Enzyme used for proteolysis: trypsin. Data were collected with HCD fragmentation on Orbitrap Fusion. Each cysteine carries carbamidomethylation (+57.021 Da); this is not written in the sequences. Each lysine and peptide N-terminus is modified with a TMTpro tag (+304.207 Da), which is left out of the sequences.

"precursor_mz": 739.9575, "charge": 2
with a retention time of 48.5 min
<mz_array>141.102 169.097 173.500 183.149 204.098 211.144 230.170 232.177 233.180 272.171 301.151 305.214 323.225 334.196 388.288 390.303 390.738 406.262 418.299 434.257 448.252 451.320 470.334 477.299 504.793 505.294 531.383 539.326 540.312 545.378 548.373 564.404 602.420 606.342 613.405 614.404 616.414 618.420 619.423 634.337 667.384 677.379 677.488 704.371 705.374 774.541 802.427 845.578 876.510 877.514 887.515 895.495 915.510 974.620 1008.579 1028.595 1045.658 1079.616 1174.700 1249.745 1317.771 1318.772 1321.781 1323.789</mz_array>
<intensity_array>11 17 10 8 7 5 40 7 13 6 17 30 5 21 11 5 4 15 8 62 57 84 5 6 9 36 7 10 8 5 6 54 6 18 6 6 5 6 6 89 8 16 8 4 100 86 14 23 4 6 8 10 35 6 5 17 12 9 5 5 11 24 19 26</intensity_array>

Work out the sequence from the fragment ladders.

Given a precursor m/z of 739.9575 and a charge of 2+, the neutral mass equals 1477.900 Da.

The y ladder begins at 19.018 (water plus a proton) and is read from the C-terminus:
y1 451.320: +432.302 = K(+304.21)
y2 564.404: +113.084 = L/I
y3 677.488: +113.084 = L/I
y4 774.541: +97.053 = P
y5 845.578: +71.037 = A
y6 974.620: +129.042 = E
y7 1045.658: +71.038 = A
Spacing between the final y ion and MH+: 433.25 = E with the terminal +304.21

b ladder from the N-terminus, baseline proton = 1.007:
b1 434.257: +433.250 = E with the terminal +304.21
b2 505.294: +71.037 = A
b3 634.337: +129.043 = E
b4 705.374: +71.037 = A
b5 802.427: +97.053 = P
b6 915.510: +113.083 = L/I
b7 1028.595: +113.085 = L/I
MH+ - H2O - last b ion: 432.30 = K(+304.21)

It matches EAEAPILK, which is 1477.900 Da by calculation. The masses do not tell L from I, so that choice is not read from the ladders.

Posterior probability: 99%
Peak assignments: y1 451.320, y2 564.404, y3 677.488, y4 774.541, y5 845.578, y6 974.620, y7 1045.658, b1 434.257, b2 505.294, b3 634.337, b4 705.374, b5 802.427, b6 915.510, b7 1028.595, a1 406.262, a2 477.299, a3 606.342, a4 677.379, a6 887.515, AP-CO internal 141.102, AP internal 169.097, PI-CO internal 183.149, PI internal 211.144, intact tag 305.214